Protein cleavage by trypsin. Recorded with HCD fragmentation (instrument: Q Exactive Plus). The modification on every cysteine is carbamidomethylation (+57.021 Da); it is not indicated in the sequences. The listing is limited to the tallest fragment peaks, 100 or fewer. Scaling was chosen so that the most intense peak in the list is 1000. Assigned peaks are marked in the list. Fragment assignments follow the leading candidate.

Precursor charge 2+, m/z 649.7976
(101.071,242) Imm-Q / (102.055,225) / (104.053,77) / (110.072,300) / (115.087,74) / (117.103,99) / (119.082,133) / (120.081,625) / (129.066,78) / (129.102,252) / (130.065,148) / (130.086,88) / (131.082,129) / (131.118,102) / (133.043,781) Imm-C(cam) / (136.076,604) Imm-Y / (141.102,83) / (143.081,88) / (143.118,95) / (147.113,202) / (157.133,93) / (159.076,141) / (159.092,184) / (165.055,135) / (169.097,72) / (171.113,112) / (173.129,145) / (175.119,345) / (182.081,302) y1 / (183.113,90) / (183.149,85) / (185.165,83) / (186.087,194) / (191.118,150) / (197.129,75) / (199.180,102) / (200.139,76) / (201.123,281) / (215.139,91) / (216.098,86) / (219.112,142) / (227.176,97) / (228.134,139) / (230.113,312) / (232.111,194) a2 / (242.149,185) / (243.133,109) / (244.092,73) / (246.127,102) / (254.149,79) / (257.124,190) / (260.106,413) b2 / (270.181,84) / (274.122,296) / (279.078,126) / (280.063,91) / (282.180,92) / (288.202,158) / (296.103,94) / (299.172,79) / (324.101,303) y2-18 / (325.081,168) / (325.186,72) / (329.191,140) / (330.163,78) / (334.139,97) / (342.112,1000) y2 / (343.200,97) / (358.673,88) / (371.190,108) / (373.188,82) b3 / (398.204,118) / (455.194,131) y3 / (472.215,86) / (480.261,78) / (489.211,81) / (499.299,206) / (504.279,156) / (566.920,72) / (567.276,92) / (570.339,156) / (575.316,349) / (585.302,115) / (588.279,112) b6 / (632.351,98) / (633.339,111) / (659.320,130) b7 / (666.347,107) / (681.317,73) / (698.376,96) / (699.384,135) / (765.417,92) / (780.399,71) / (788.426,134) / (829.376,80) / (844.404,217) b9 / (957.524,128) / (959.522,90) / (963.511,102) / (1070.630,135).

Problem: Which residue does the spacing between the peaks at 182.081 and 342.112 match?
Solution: A residue mass of 160.031, that of cysteine (C) with carbamidomethylation, matches the observed gap of 160.031.

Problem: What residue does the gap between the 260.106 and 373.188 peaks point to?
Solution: For a gap of 113.082, the match is leucine or isoleucine (L/I), with residue mass 113.084.

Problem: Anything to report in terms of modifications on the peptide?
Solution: Negative.

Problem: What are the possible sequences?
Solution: VCISGAAGQICY 99%